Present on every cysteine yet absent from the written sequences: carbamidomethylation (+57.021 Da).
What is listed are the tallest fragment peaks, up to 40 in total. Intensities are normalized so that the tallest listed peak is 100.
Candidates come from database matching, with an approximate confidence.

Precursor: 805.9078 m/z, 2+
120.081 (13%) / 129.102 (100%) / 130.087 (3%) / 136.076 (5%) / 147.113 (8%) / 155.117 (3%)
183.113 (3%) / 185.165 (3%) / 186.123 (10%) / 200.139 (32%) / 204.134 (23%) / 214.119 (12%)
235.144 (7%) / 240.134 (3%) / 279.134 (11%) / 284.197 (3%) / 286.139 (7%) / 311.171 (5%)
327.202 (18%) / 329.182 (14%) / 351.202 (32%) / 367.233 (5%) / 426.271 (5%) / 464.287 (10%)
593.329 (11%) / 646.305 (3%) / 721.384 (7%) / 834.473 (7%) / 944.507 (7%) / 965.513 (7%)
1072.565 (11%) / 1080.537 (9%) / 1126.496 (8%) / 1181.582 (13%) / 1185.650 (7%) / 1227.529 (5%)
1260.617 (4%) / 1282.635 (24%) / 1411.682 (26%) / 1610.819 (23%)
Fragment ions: 147.11 (y1 +K) | 204.13 (y2 +G) | 351.20 (y3 +F) | 464.29 (y4 +I) | 593.33 (y5 +E) | 721.38 (y6 +Q) | 834.47 (y7 +L) | 965.51 (y8 +M) | 1080.54 (y9 +D) | 1181.58 (y10 +T) | 1282.64 (y11 +T) | 1411.68 (y12 +E) | 200.14 (b2 +AK) | 329.18 (b3 +E) | 646.31 (b6 +TTD) | 1260.62 (b11) | 129.10 (y1-H2O) | 130.09 (y1-NH3) | 186.12 (y2-H2O) | 183.11 (b2-NH3) | 311.17 (b3-H2O) | 1610.82 (p) | 120.08 (imm F)
Proposed sequence: AKETTDMLQEIFGK (99%)
Explained intensity: 77%
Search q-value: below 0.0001
Protein: Putative CRISPR-associated exonuclease, Cas4 family (NVIE_027860, A0A060HNL8)
Protein's organism: Nitrososphaera viennensis
Precursor neutral mass: 1609.801 Da
Order taken from the database: A1-K2

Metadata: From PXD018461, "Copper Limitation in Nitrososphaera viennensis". Derived from Nitrososphaera viennensis EN76. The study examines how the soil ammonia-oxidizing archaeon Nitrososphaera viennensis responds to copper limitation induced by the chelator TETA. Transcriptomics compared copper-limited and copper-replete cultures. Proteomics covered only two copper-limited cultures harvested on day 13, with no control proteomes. Recorded for this sample: strain: EN76; material: cells; treatment: copper limitation (TETA chelator); time: 13 days; extract: TRIzol protein extract. Enzymatic digestion was performed using trypsin. The measurements were made on Q Exactive Plus. The peak lists were processed by MaxQuant, which moves fragments of known charge to their 1+ m/z.